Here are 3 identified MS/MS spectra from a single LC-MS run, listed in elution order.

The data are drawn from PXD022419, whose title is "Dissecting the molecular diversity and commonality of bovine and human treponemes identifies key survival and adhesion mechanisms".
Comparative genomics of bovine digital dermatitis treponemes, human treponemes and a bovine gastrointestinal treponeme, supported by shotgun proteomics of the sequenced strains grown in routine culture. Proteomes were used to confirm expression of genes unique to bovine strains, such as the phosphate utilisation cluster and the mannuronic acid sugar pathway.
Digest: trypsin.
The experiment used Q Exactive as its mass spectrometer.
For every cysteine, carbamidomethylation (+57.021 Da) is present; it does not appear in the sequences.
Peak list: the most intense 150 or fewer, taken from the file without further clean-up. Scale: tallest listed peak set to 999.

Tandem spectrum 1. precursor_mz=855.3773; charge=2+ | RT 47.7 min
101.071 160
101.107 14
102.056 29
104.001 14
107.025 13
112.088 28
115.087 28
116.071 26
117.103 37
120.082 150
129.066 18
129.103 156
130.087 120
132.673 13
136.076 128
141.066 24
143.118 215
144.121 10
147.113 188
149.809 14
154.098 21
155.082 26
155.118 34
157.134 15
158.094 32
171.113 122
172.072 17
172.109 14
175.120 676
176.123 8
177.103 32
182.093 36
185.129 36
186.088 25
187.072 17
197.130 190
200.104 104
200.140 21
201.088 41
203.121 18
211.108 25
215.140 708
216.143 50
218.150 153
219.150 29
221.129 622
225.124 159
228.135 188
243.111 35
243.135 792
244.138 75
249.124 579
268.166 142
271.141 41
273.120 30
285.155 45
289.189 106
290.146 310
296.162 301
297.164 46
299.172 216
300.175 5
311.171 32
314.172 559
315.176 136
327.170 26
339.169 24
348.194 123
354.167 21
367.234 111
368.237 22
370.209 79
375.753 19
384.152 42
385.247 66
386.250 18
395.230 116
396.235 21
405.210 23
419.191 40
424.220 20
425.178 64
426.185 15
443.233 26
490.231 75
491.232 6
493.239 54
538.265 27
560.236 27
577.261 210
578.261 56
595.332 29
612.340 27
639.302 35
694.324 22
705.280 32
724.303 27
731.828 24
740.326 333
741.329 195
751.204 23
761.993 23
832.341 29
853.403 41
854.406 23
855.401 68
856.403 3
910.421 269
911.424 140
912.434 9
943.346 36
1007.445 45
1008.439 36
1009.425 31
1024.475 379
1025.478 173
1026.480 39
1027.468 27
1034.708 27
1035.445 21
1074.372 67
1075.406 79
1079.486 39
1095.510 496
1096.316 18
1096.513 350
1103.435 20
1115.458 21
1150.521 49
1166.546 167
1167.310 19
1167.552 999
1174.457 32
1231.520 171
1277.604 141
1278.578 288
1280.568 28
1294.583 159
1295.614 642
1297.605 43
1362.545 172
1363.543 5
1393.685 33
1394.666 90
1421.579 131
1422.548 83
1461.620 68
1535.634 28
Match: TFVMGVNENEYDAAK with a sodium ion in place of a proton (+21.982 Da); the site is not settled
Chance of being right: 90%
Peak identities:
m/z 147.113: y1
m/z 218.150: y2
m/z 289.189: y3
m/z 832.341: y7
m/z 1231.520: y11
m/z 1362.545: y12
m/z 1461.620: y13
m/z 249.124: b2
m/z 348.194: b3
m/z 1421.579: b12
m/z 129.103: y1-H2O
m/z 130.087: y1-NH3
m/z 200.140: y2-H2O
m/z 221.129: a2
m/z 101.107: immonium K
m/z 102.056: immonium E
m/z 120.082: immonium F
m/z 136.076: immonium Y
m/z 1363.543: y12 M+1

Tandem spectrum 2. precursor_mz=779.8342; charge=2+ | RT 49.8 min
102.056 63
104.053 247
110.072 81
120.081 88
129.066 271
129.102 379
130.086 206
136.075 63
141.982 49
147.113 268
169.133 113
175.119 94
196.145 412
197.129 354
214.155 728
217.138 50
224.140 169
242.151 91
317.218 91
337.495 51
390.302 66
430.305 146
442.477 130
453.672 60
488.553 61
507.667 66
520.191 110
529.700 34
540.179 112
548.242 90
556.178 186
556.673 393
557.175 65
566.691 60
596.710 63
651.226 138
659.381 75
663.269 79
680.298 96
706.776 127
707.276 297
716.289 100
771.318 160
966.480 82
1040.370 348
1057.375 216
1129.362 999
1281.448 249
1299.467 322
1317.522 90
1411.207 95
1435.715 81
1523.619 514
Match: QIMEEACNDLGLK with a calcium ion in place of two protons (+37.947 Da) (unlocalised)
Chance of being right: 90%
Source protein: DUF3798 domain-containing protein (FUT82_04205, A0A0B7GZD5)
Peak identities:
m/z 147.113: y1
m/z 317.218: y3
m/z 430.305: y4
m/z 659.381: y6
m/z 1317.522: y11
m/z 242.151: b2
m/z 540.179: b4
m/z 1129.362: b9
m/z 1299.467: b11
m/z 129.102: y1-H2O
m/z 130.086: y1-NH3
m/z 224.140: b2-H2O
m/z 1281.448: b11-H2O
m/z 214.155: a2
m/z 771.318: p-NH3^2+
m/z 102.056: immonium E
m/z 104.053: immonium M

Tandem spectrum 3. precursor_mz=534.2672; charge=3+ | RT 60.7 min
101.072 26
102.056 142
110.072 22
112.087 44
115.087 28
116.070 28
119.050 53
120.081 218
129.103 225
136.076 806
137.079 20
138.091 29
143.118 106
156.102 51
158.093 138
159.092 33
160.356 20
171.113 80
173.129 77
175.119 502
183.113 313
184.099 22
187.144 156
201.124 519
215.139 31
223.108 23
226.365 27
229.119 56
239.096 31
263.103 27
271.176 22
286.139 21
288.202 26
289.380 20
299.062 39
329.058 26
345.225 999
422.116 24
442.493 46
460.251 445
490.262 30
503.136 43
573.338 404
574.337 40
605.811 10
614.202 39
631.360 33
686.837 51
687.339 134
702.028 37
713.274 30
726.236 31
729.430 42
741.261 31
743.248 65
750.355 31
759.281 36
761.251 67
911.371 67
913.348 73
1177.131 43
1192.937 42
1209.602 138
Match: EVYSEEIGVLDGIR + a sodium ion in place of a proton (+21.982 Da) (site open)
Chance of being right: 90%
Peak identities:
m/z 175.119: y1
m/z 288.202: y2
m/z 345.225: y3
m/z 460.251: y4
m/z 573.338: y5
m/z 729.430: y7
m/z 1209.602: y11
m/z 686.837: y12^2+
m/z 229.119: b2
m/z 759.281: b6
m/z 158.093: y1-NH3
m/z 271.176: y2-NH3
m/z 911.371: b8-H2O
m/z 102.056: a1
m/z 201.124: a2
m/z 143.118: IG-CO internal
m/z 171.113: IG internal
m/z 286.139: LDG internal
m/z 112.087: immonium R-NH3
m/z 136.076: immonium Y
m/z 137.079: immonium Y M+1
m/z 574.337: y5 M+1